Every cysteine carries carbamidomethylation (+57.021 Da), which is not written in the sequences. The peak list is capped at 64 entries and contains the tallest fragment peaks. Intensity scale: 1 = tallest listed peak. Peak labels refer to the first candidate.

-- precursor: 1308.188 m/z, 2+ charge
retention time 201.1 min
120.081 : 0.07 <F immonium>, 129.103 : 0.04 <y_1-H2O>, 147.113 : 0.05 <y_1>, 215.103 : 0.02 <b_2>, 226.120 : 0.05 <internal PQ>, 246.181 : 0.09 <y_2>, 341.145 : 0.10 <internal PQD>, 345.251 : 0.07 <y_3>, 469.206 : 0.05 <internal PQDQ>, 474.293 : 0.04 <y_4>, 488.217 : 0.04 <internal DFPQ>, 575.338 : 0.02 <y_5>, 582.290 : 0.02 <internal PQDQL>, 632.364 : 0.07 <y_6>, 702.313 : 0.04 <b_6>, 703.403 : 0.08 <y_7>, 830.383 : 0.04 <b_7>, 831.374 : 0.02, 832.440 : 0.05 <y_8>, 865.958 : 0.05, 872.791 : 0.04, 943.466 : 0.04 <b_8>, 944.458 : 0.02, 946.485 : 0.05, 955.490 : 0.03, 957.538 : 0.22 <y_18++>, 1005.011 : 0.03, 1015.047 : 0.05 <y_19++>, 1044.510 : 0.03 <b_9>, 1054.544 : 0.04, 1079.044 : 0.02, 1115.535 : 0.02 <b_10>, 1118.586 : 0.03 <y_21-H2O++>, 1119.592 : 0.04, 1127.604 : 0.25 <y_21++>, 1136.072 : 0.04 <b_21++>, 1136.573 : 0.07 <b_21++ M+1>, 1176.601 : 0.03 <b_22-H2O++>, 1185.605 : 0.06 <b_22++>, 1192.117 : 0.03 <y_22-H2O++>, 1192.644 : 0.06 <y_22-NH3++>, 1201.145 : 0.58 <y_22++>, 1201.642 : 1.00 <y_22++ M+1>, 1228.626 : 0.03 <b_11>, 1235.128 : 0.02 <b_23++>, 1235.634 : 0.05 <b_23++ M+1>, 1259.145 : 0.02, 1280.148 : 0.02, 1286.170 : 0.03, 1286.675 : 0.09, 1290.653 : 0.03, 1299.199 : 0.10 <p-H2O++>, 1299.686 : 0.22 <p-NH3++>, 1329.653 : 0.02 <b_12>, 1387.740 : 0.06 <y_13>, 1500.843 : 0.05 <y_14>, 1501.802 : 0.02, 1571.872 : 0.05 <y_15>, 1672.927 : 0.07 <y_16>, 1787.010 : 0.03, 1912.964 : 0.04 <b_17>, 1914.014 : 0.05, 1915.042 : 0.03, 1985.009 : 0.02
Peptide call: VDFPQDQLTALTGRIQEAGTEVVK, almost certain
PTMs: none; Molecular formula: C114H187N31O39; Theoretical neutral mass: 2614.3602 Da; Share of listed intensity explained: 86%; From protein: Malate dehydrogenase, mitochondrial (MDH2, P40926)

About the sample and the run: The sample originates from Homo sapiens. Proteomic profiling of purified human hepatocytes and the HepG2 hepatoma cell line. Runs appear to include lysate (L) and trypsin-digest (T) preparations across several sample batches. Sample details: method: Q Exactive, LC-MS/MS. Proteolytic enzyme: trypsin. Spectra were acquired by HCD fragmentation.